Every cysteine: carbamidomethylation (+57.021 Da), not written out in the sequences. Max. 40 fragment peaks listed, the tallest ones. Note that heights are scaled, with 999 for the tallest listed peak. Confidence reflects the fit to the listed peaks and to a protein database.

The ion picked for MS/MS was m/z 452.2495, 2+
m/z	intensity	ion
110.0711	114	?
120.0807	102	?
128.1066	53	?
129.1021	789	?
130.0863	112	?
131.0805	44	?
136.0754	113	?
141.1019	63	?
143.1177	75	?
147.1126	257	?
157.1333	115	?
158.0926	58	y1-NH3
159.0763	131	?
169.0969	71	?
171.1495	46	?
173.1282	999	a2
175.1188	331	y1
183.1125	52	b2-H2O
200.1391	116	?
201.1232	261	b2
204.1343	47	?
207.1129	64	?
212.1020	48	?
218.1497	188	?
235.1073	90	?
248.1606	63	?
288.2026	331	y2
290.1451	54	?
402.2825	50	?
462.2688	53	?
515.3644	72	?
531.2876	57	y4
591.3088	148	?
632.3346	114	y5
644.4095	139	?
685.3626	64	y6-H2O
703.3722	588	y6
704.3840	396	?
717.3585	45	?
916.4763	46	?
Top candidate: TVATQDLR
Match probability: 99%
Modified residues: none; Monoisotopic mass: 902.4821 Da; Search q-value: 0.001

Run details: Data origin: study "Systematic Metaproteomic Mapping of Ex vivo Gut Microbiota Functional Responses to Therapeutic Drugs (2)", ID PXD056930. Experimental condition: organism: human gut metagenome; material: feces (ex vivo cultured gut microbiota). The digest was prepared with trypsin. Instrument: Orbitrap Exploris 480; fragmentation: HCD.